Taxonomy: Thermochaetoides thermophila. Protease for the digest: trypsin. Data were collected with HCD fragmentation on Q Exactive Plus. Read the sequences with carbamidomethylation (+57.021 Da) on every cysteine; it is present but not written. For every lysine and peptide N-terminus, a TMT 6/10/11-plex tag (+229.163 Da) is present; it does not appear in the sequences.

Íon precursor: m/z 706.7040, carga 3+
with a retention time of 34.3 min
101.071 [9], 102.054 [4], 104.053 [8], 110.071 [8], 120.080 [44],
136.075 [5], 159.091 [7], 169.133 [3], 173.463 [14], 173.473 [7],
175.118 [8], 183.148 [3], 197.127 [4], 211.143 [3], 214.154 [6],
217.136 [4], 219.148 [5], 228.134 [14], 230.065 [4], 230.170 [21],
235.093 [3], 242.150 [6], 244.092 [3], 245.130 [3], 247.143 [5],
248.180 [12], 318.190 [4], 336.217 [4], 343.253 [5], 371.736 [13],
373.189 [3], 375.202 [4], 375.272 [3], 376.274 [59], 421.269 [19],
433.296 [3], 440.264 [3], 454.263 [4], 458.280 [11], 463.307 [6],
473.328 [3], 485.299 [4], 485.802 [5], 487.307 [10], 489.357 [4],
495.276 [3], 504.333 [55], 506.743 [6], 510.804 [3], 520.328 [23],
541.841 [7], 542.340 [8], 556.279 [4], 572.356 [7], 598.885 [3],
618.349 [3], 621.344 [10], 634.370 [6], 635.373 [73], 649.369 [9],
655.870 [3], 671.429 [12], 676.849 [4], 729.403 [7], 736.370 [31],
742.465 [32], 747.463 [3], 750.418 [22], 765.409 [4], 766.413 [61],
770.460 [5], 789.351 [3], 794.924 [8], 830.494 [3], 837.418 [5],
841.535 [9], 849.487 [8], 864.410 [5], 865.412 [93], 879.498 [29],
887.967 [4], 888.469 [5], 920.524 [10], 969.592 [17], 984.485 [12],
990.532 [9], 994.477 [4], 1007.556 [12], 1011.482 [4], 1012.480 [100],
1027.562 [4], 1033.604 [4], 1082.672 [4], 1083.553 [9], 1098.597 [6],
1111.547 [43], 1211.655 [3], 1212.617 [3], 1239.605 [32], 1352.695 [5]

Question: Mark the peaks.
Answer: y1 (376.274), y2 (504.333), y3 (635.373), y3++ (318.190), y4 (766.413), y5 (879.498), y6 (1007.556), b1 (343.253), b2 (458.280), b3 (621.344), b4 (736.370), b5 (865.412), b6 (1012.480), b7 (1111.547), b8 (1239.605), b9 (1352.695), y2-NH3 (487.307), y3-NH3 (618.349), y6-NH3 (990.532), b6-H2O (994.477), a5 (837.418), a6 (984.485), a7 (1083.553), int(QL-CO) (214.154), int(LM-CO) (217.136), int(FV-CO) (219.148), int(VQ) (228.134), int(QL) (242.150), int(LM) (245.130), int(FV) (247.143), int(QLM) (373.189), int(FVQ) (375.202), Imm-Q (101.071), Imm-E (102.054), Imm-M (104.053), Imm-F (120.080), Imm-Y (136.075), whole tag (230.170)

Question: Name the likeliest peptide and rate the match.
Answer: IDYN(deam)EFVQLMMQK
Confidence in the match: 99%
Lower-ranked matches: none found

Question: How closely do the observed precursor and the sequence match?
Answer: m/z calculated: 706.7054. Resulting error: -1.9 ppm.

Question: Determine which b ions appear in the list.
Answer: b1, b2, b3, b4, b5, b6, b7, b8 and b9.

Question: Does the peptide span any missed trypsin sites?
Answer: No missed cleavages.

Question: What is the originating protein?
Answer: Calmodulin (CTHT_0067840, G0SGW8, Chaetomium thermophilum), residues 137 to 149.